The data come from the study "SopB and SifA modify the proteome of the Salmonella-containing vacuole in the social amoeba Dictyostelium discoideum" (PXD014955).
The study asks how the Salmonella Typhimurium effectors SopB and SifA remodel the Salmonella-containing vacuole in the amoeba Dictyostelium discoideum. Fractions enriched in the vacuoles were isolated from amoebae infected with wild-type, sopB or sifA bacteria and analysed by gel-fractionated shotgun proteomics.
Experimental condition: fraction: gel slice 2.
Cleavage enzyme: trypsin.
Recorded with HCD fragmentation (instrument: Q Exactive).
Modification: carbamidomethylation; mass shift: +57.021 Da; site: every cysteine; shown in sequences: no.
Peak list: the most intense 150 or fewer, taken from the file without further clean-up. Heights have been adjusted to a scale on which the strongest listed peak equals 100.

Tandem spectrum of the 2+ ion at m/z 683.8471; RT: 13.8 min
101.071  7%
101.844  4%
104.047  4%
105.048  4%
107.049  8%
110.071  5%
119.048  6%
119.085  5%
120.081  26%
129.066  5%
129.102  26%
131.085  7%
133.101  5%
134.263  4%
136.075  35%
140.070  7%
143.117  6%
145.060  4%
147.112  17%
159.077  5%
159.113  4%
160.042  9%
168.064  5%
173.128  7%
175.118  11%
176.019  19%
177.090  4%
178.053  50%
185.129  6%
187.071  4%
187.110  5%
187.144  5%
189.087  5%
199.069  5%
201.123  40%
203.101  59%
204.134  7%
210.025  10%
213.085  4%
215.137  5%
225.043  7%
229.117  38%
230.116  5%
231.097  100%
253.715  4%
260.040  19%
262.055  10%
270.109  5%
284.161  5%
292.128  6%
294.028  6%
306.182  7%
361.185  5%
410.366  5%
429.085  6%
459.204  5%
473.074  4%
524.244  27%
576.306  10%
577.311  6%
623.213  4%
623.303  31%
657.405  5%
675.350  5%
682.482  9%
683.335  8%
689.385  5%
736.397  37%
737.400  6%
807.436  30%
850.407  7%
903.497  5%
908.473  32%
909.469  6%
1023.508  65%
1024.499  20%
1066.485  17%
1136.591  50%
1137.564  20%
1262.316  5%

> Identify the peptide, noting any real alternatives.
1. TEIDTALVYGER - 99%

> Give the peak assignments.
y(1) = 175.118, y(3) = 361.185, y(4) = 524.244, y(6) = 736.397, y(7) = 807.436, y(8) = 908.473, y(9) = 1023.508, y(10) = 1136.591, b(2) = 231.097, b(4) = 459.204, b(2)-H2O = 213.085, a(2) = 203.101, internal GE-CO = 159.077, internal AL = 185.129, internal GE = 187.071, internal ID-CO = 201.123, internal ID = 229.117, Imm-Y = 136.075, y(6) M+1 = 737.400, y(8) M+1 = 909.469

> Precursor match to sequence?
+1.5 ppm, based on a calculated m/z of 683.8461.

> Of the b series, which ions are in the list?
b2 and b4.

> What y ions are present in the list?
y1, y3, y4, y6, y7, y8, y9 and y10.

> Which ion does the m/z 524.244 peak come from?
The annotation at m/z 524.244 is y(4), which stands for the last 4 residues (YGER), charge 1+.